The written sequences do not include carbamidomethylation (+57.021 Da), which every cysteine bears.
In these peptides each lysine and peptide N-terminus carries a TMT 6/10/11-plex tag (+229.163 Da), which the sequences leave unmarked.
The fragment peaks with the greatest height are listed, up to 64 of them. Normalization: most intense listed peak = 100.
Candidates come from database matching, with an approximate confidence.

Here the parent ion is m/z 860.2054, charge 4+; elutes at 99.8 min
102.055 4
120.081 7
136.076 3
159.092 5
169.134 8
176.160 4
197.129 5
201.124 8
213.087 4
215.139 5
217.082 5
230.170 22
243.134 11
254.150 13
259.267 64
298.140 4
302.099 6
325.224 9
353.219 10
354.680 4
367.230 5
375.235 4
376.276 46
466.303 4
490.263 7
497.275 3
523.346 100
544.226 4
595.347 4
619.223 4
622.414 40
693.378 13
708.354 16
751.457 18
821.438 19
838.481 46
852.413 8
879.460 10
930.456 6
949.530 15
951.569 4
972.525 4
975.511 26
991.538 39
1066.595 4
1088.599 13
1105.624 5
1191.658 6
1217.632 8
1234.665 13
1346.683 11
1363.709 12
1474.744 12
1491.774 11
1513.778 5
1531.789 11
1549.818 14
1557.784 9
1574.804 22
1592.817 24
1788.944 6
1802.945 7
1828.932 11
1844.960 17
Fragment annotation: no assignments
Possible identities: no confident match
Measured neutral mass: 3436.792 Da

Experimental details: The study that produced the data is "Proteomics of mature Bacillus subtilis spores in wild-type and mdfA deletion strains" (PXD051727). Organism: Bacillus subtilis PY79. Experimental condition: strain: PY79; material: mature spores; extract: high pH reversed-phase peptide fraction; fraction: 2. The proteins underwent trypsin digestion. The mass spectrometer used for acquisition was Orbitrap Fusion.